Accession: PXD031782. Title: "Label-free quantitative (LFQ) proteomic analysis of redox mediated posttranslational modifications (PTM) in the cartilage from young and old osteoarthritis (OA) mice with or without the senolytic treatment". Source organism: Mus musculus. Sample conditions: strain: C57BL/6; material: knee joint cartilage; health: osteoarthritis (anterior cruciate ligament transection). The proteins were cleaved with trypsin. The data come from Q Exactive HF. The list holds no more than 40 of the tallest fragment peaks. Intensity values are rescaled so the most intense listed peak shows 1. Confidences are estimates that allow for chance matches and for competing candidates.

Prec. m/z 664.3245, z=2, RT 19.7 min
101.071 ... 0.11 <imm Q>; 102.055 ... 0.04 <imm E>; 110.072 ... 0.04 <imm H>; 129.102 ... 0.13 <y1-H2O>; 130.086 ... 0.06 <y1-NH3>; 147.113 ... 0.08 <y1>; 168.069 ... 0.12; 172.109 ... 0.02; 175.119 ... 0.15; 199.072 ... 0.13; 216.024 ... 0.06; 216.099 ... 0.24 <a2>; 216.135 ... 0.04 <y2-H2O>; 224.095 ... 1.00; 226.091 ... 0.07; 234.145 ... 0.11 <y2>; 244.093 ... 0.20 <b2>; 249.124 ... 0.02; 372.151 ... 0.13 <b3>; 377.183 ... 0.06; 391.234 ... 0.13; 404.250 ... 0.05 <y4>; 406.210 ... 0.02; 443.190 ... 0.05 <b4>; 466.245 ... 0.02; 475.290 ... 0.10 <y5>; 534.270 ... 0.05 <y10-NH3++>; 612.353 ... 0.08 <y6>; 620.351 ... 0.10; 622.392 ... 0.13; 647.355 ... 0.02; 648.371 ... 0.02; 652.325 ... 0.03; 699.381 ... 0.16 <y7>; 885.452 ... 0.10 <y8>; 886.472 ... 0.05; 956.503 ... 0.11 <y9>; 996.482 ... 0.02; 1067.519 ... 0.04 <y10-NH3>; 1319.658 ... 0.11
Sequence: (+57.02)-GEQAWSHAGISK (0.70)